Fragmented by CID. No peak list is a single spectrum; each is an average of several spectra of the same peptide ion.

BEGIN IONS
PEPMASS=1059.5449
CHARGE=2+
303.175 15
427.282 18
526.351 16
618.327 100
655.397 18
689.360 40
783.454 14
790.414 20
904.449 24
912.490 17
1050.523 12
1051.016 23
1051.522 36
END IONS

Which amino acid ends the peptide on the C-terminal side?
R, arginine.

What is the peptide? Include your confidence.
VLTLVEQESNTNTAPFAQR
ID confidence: high, 99%

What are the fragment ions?
303.175 y2, 427.282 b4, 526.351 b5, 618.327 y5, 655.397 b6, 689.360 y6, 783.454 b7, 790.414 y7, 904.449 y8, 912.490 b8, 1050.523 precursor-H2O^2+, 1051.016 precursor-NH3^2+, 1051.522 precursor-NH3^2+ iso1